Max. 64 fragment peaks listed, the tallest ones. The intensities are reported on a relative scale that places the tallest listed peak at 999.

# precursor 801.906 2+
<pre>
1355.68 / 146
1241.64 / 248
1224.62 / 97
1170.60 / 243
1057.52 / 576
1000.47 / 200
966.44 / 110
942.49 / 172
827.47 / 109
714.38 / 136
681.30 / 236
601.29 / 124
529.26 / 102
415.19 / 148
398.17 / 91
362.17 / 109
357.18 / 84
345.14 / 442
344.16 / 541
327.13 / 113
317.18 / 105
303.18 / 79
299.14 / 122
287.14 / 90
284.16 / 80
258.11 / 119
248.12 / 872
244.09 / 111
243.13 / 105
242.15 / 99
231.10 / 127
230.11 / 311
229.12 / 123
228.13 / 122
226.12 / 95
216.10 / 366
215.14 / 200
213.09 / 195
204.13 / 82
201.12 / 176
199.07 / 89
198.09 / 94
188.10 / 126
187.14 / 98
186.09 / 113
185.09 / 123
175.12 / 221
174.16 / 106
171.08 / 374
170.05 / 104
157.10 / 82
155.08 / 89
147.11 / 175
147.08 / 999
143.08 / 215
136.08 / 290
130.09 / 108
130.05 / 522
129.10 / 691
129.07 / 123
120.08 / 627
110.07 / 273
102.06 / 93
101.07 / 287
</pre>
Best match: KTLQNELDDLANTQ
Confidence: confident
Mods: none; Elemental formula: C66H111N19O27; Matched intensity: 62%; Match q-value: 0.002; Protein: Myosin heavy chain, non-muscle (zip, Q99323); Residues: 1591-1604; Taxon: Drosophila melanogaster; Specificity: one end was not made by the enzyme
Interpreted peaks:
* 147.08 = y1
* 248.12 = y2
* 362.17 = y3
* 714.38 = b6
* 827.47 = b7
* 942.49 = b8
* 1057.52 = b9
* 529.26 = b9++
* 1170.60 = b10
* 1241.64 = b11
* 1355.68 = b12
* 129.07 = y1-H2O
* 130.05 = y1-NH3
* 230.11 = y2-H2O
* 231.10 = y2-NH3
* 344.16 = y3-H2O
* 345.14 = y3-NH3
* 415.19 = y4-H2O
* 1000.47 = y9-H2O
* 1224.62 = b11-NH3
* 186.09 = AN internal
* 187.14 = TL-CO internal
* 188.10 = NT-CO internal
* 198.09 = NT-H2O internal
* 201.12 = LD-CO internal
* 215.14 = TL internal
* 216.10 = NT internal
* 229.12 = LD internal
* 242.15 = LQ internal
* 243.13 = EL internal
* 244.09 = NE internal
* 287.14 = ANT internal
* 357.18 = NEL internal
* 101.07 = Imm-Q
* 102.06 = Imm-E

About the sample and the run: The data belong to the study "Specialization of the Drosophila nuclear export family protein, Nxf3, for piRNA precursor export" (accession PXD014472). The sample is from Drosophila melanogaster. The study asks how piRNA precursors from dual-strand clusters in Drosophila ovaries are exported from the nucleus, and identifies Bootlegger and Nxf3 as required factors. Nxf3 was immunoprecipitated from wild-type ovaries and its co-purifying proteins were identified by mass spectrometry. Experimental condition: strain: w1118; material: ovary; genotype: wild type (control); time: 3-5 days old; treatment: Nxf3 immunoprecipitation; extract: anti-Nxf3 immunoprecipitate, on-bead trypsin digest. Protease: trypsin. Mass spectrometer Q Exactive HF, fragmentation HCD.